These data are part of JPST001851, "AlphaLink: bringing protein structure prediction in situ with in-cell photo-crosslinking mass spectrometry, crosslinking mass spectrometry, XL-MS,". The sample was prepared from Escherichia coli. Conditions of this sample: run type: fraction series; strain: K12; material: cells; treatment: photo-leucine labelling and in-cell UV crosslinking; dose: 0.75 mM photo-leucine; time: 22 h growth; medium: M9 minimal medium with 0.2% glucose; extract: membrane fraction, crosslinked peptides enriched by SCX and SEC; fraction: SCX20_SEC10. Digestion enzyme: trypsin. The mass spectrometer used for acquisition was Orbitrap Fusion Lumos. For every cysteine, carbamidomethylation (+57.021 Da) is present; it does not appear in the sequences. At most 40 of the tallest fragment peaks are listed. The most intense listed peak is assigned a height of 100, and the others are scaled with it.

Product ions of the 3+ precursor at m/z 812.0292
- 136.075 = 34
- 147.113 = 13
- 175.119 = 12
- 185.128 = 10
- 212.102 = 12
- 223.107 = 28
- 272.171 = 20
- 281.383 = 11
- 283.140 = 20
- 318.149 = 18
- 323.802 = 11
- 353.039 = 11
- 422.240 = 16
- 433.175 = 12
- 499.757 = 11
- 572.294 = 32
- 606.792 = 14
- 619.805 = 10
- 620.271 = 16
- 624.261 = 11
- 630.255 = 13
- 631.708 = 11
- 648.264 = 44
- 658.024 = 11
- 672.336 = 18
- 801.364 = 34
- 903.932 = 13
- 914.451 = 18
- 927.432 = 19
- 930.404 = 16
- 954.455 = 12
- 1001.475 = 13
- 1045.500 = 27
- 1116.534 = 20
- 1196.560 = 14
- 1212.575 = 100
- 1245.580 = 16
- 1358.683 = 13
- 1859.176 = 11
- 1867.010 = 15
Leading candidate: M(+15.99)GIDTNPANYEPNSINDNWPR
Estimated confidence: secure
Other candidates: none in contention
Mods: oxidation on M1; Theoretical neutral mass: 2433.0655 Da; Precursor error: +0.1 ppm; Bonds covered: 11 of 20; Protein's organism: Escherichia coli; Precursor neutral mass: 2433.066 Da
Assignments: Imm-Y = 136.075, y1 = 175.119, int NP = 212.102, y2 = 272.171, int NPA = 283.140, b3 = 318.149, b4 = 433.175, y4 = 572.294, y10^2+ = 606.792, a6 = 620.271, b6-H2O = 630.255, b6 = 648.264, y6 = 801.364, y7 = 914.451, b9 = 930.404, y8 = 1001.475, y10 = 1212.575